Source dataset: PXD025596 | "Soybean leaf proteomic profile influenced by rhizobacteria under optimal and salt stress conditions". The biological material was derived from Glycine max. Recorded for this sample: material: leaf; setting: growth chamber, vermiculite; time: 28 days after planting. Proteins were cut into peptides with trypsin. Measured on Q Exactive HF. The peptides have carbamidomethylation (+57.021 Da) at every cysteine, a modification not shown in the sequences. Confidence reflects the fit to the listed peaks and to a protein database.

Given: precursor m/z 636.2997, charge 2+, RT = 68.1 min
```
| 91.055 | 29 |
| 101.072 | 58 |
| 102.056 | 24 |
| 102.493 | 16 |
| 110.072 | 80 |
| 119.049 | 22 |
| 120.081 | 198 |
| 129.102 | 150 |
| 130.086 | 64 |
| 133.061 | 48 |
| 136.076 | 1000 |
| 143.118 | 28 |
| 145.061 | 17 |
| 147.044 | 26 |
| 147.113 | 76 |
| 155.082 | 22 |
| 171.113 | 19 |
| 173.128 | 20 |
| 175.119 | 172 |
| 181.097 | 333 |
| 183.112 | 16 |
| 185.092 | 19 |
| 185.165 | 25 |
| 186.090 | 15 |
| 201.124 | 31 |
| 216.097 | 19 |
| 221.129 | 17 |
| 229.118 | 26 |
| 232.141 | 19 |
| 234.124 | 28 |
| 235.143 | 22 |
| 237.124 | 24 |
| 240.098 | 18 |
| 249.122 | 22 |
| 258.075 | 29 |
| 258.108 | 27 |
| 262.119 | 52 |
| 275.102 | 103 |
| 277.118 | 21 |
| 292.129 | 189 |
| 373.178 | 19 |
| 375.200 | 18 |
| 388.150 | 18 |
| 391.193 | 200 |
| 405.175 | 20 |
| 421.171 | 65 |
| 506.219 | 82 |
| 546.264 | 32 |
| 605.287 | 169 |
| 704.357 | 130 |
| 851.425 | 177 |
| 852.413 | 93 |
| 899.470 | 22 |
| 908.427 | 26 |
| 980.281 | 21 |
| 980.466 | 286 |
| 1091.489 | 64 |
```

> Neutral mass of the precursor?
The calculation (m/z − 1.00728) × 2 returns 1270.585 Da.

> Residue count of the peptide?
10 residues long.

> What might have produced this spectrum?
YQEFVVDSER (confidence 99%)

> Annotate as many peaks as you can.
175.119 y1
391.193 y3
506.219 y4
605.287 y5
704.357 y6
851.425 y7
980.466 y8
292.129 b2
421.171 b3
373.178 y3-H2O
1091.489 y9-NH3
275.102 b2-NH3
240.098 QE-H2O internal
249.122 EF-CO internal
258.108 QE internal
277.118 EF internal
405.175 QEF internal
101.072 imm. Q
102.056 imm. E
120.081 imm. F
136.076 imm. Y

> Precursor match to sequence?
Compared with the calculated m/z (636.2988), the error amounts to +1.5 ppm.

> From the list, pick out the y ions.
y1, y3, y4, y5, y6, y7 and y8.